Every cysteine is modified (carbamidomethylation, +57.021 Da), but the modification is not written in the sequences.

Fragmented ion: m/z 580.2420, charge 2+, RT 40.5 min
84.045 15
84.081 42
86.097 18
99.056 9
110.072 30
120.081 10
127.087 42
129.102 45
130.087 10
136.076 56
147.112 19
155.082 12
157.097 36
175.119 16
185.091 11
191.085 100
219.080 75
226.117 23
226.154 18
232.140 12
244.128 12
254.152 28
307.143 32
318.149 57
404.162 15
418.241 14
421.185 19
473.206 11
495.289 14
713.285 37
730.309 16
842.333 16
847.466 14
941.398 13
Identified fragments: y1 at 147.11; y2 at 307.14; y3 at 421.19; y5 at 713.29; y6 at 842.33; y7 at 941.40; b2 at 219.08; b3 at 318.15; y1-H2O at 129.10; y1-NH3 at 130.09; y3-NH3 at 404.16; b2-CH4SO at 155.08; b3-CH4SO at 254.15; a2 at 191.09; immonium E-H2O at 84.05; immonium K-NH3 at 84.08; immonium Y at 136.08
Proposed peptide: M[+15.9949]AVEYENCK, probability 0.99
Elemental formula: C47H74N12O18S2; Monoisotopic mass: 1158.4685 Da; Precursor mass error: +0.8 ppm; Explained intensity: 66%; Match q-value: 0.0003; Neutral mass: 1158.469 Da

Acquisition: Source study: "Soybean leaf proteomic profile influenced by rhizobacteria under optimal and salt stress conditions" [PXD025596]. Source organism: Glycine max. Sample conditions: material: leaf; setting: growth chamber, vermiculite; time: 28 days after planting. Digestion: trypsin. MS/MS acquired on Q Exactive HF.